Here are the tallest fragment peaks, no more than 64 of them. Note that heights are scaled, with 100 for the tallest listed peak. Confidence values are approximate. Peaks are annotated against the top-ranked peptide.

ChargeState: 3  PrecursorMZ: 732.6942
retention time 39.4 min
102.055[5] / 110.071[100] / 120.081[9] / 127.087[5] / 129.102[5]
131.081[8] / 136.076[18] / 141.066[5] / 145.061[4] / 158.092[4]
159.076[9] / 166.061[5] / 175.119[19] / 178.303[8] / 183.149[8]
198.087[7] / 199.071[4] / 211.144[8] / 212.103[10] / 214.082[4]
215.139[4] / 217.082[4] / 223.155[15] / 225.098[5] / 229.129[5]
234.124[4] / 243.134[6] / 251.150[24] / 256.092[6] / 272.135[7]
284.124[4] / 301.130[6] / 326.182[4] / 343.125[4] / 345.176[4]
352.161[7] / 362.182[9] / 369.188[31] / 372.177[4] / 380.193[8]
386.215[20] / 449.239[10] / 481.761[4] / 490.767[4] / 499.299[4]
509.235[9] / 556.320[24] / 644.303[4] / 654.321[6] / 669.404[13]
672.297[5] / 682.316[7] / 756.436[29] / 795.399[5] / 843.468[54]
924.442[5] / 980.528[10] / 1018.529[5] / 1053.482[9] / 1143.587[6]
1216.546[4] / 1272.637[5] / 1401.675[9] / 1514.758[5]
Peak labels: 175.119 is y1; 386.215 is y3; 499.299 is y4; 556.320 is y5; 669.404 is y6; 756.436 is y7; 843.468 is y8; 980.528 is y9; 490.767 is y9^2+; 1143.587 is y10; 1272.637 is y11; 1401.675 is y12; 1514.758 is y13; 159.076 is b2; 682.316 is b7; 795.399 is b8; 924.442 is b9; 1053.482 is b10; 1216.546 is b11; 158.092 is y1-NH3; 272.135 is y2-NH3; 369.188 is y3-NH3; 481.761 is y9-H2O^2+; 141.066 is b2-H2O; 198.087 is b3-H2O; 131.081 is a2; 654.321 is a7; 145.061 is int. SG; 183.149 is int. LP-CO; 199.071 is int. SE-H2O; 211.144 is int. LP; 212.103 is int. PN; 215.139 is int. EL-CO; 217.082 is int. SE; 223.155 is int. LH-CO; 225.098 is int. HS; 243.134 is int. EL; 251.150 is int. LH; 301.130 is int. YH; 345.176 is int. SSLG; 362.182 is int. ELH-H2O; 372.177 is int. LEE; 380.193 is int. ELH; 509.235 is int. HLEE; 102.055 is immonium E; 110.071 is immonium H; 136.076 is immonium Y
Peptide candidates: {"ASGSELHLEEYHSSLGLPNR": "99%"}
Chemical formula: C94H146N28O33
Calculated monoisotopic mass: 2195.0607 Da
Precursor error: +0.0 ppm
Matched intensity: 86%
Cleavages seen: 13 of 19
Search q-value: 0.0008
Protein's organism: Scylla paramamosain
Termini: one end was not made by the enzyme

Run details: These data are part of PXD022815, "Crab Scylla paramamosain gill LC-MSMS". The sample was taken from Scylla paramamosain. The protein sample was treated with trypsin for digestion. Run on Orbitrap Fusion Lumos, fragmented with HCD.